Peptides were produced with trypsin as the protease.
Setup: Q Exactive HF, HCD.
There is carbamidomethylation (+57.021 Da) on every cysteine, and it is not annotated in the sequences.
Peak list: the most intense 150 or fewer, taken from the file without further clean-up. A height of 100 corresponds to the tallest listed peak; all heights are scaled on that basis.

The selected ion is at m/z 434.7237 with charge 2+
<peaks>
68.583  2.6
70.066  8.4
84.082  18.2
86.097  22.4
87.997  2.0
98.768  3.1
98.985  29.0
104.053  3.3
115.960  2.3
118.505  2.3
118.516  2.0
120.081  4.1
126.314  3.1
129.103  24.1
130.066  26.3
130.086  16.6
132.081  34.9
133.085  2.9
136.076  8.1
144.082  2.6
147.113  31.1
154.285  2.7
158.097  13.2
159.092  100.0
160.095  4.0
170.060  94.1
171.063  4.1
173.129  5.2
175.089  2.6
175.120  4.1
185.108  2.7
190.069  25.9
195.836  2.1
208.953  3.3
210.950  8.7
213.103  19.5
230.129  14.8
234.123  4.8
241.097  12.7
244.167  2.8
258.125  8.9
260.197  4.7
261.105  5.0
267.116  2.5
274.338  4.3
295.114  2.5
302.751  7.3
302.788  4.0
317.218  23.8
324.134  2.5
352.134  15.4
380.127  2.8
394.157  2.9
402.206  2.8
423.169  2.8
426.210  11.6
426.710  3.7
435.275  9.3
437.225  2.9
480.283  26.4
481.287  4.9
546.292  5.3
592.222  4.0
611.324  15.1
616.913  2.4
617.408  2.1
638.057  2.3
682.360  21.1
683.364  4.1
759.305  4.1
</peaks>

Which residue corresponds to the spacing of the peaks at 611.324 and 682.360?
For a gap of 71.036, the match is alanine (A), with residue mass 71.037.

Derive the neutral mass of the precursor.
From (m/z − 1.00728) × 2 we get 867.433 Da.

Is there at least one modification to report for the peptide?
No, none to report.

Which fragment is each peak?
84.082 imm. K-NH3, 86.097 imm. L/I, 104.053 imm. M, 129.103 y1-H2O, 130.086 y1-NH3, 136.076 imm. Y, 147.113 y1, 159.092 imm. W, 160.095 imm. W isotope, 230.129 a2, 258.125 b2, 260.197 y2, 317.218 y3, 352.134 int. MYG, 423.169 int. AMYG, 426.210 prec-NH3++, 426.710 prec-NH3++ isotope, 480.283 y4, 481.287 y4 isotope, 611.324 y5, 682.360 y6, 683.364 y6 isotope

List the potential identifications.
WAMYGLK
Certainty: confident, 99%

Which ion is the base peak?
The peak at m/z 159.092 is assigned to imm. W, which represents the immonium ion of tryptophan.

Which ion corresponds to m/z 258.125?
The m/z 258.125 peak is b2, meaning the first 2 residues (WA), charge 1+.

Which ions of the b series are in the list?
b2.